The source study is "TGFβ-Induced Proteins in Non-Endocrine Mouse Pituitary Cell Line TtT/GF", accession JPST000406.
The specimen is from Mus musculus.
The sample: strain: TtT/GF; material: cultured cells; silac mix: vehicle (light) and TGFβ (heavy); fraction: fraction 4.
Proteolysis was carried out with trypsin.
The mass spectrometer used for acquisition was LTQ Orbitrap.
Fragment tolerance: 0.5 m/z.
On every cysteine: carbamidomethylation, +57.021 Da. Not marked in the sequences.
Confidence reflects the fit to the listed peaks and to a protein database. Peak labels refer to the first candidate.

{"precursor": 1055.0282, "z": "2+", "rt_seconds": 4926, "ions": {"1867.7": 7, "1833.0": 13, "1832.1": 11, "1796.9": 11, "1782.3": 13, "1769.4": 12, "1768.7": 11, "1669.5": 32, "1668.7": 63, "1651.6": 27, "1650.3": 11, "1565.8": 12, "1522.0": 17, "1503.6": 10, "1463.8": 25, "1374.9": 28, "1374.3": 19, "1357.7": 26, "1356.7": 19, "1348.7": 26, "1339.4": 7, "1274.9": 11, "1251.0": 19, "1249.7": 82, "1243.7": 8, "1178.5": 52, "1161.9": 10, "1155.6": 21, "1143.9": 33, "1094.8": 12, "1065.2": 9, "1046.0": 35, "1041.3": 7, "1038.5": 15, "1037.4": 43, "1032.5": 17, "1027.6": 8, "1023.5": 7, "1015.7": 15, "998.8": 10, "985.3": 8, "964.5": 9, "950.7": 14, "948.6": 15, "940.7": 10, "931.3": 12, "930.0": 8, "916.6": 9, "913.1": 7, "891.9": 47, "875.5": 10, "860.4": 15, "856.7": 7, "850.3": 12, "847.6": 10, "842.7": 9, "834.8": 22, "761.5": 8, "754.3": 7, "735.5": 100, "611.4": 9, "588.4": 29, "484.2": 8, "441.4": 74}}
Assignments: 441.4: y3 | 588.4: y4 | 735.5: y5 | 834.8: y6 | 948.6: y7 | 1178.5: y9 | 1249.7: y10 | 1348.7: y11 | 1463.8: y12 | 1768.7: y15 | 761.5: b7 | 860.4: b8 | 1374.9: b13 | 1522.0: b14 | 1668.7: b15 | 1832.1: b16 | 842.7: b8-H2O | 1356.7: b13-H2O | 1357.7: b13-NH3 | 1032.5: y8-NH3 or a10 | 1046.0: prec-H2O++ | 1669.5: b15 13C | 1833.0: b16 13C
Candidates: {"QLVSSMDVAETNVFFYPR(+6.02)": "secure"}
Chemical formula: C89[13C]6H143N23O29S; Share of listed intensity explained: 57%; Cleavages seen: 11 of 17; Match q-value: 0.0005; From protein: SEC24 homolog C, COPII coat complex component (Sec24c, G3X972); Taxon: Mus musculus; Observed mass: 2108.042 Da; Order not fixed by the main ion series: Q1-V3, S4-M6, E10-T11, P17-R18